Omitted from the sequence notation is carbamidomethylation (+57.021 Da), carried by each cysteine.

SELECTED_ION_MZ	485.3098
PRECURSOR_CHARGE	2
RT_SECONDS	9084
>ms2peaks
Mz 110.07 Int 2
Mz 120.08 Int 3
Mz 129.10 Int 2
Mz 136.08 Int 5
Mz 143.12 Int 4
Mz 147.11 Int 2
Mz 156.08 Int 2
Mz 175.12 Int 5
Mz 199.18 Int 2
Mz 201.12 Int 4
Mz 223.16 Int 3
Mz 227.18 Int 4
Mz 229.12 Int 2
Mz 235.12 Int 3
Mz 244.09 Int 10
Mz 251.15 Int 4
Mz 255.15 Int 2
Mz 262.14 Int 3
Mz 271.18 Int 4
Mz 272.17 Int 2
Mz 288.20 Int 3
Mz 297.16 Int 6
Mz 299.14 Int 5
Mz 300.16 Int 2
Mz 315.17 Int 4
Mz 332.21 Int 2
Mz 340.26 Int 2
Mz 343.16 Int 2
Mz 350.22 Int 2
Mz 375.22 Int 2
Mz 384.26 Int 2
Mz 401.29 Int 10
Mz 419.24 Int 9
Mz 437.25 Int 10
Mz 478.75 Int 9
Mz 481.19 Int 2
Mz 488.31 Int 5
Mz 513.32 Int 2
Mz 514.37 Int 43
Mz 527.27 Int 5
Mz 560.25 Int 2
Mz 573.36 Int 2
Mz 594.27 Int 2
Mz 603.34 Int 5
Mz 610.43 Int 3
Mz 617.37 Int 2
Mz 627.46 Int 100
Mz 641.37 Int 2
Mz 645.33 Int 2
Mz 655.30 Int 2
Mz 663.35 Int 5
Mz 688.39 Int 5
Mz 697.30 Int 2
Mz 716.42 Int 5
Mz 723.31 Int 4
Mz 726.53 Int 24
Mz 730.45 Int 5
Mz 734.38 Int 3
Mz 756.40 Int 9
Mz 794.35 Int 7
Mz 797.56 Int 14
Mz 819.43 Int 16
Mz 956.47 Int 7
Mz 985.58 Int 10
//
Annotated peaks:
175.12,y_1
288.20,y_2
401.29,y_3
514.37,y_4
627.46,y_5
726.53,y_6
797.56,y_7
244.09,b_3
343.16,b_4
271.18,y_2-NH3
384.26,y_3-NH3
610.43,y_5-NH3
315.17,a_4
199.18,int. IL-CO
227.18,int. IL
340.26,int. ILI
Sequence: GDAVILILR 99%
Molecular formula: C44H80N12O12
Calculated mass: 968.6019 Da
Mass error: +3.3 ppm
Bonds covered: 7 of 8
Residues the ladder does not order: G1-D2

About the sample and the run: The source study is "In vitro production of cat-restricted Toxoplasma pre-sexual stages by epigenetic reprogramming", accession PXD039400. Species in the dataset: Homo sapiens and Toxoplasma gondii RH. Sample conditions: strain: RH AP2XII-1 mAID / AP2XI-2 mAID; material: infected human foreskin fibroblast cells; genotype: AP2XII-1 and AP2XI-2 conditional double knockdown (auxin-inducible degron); treatment: indole-3-acetic acid (AP2 depletion); time: 48 h; medium: DMEM with 10% fetal bovine serum. Peptides were generated by digestion with trypsin. The mass spectrometer was Q Exactive HF.